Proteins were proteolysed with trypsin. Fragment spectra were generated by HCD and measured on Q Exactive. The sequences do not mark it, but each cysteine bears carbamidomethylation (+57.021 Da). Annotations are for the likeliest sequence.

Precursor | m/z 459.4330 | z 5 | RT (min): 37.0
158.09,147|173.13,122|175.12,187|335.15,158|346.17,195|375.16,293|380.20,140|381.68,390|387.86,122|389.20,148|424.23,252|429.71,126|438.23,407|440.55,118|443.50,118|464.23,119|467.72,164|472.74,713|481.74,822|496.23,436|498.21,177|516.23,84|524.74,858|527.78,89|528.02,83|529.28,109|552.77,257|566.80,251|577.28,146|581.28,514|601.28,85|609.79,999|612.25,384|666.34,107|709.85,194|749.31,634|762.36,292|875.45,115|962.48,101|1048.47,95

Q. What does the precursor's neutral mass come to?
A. 2292.129 Da, obtained as 5 × (m/z − 1.00728).

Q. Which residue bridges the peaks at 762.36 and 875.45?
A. The residue mass of leucine or isoleucine (L/I) is 113.08, which matches the gap of 113.09.

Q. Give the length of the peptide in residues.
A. Peptide length = 19 residues.

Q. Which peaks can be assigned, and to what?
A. y9++ = 609.79; y7++ = 524.74; b9++ = 481.74; b9-H2O++ = 472.74; y5 = 749.31; y8++ = 581.28; y6++ = 496.23; b8++ = 438.23; b7++ = 381.68; y4 = 612.25; y5++ = 375.16; b7 = 762.36; b11++ = 566.80; b6++ = 346.17; y11++ = 709.85; y1 = 175.12; y3 = 498.21; y2 = 335.15; a2 = 158.09; int(K(gg)H) = 380.20; b8-NH3++ = 429.71; y8+++ = 387.86; b8 = 875.45; b10-H2O++ = 529.28; y10++ = 666.34; b9 = 962.48; y7 = 1048.47; y9-NH3++ = 601.28; y7-NH3++ = 516.23

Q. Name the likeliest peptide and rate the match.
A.
  NAHRPDAISLGLGK(gg)HNYCR [99%]